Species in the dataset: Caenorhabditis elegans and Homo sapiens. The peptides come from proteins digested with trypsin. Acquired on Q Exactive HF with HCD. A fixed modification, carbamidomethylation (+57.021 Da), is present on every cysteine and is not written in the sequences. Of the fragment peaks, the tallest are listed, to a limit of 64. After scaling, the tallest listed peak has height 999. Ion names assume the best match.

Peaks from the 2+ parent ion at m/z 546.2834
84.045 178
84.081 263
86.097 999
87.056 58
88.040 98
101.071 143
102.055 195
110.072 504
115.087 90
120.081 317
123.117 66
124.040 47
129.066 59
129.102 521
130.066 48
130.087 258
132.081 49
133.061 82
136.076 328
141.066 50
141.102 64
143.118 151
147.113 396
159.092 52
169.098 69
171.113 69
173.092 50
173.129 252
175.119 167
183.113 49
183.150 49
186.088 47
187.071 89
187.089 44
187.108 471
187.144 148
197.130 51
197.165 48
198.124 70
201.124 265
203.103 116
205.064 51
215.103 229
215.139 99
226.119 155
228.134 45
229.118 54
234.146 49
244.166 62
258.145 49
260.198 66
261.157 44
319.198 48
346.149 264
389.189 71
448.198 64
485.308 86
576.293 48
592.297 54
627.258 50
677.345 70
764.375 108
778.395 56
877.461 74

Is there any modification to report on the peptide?
No reportable modification.

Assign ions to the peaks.
84.081 = imm K-NH3 | 86.097 = imm L/I | 88.040 = a1+ | 129.102 = y1-H2O+ | 130.087 = y1-NH3+ | 147.113 = y1+ | 187.108 = a2+ | 215.103 = b2+ | 319.198 = y3+ | 576.293 = y6+ | 677.345 = y7+ | 764.375 = y8+ | 877.461 = y9+

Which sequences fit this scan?
DVLSTAADATK (99%)

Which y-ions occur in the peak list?
y1, y3, y6, y7, y8 and y9.

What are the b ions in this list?
b2.

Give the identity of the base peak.
m/z 86.097 corresponds to imm L/I, i.e. the immonium ion of leucine or isoleucine.

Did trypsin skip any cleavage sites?
It has none.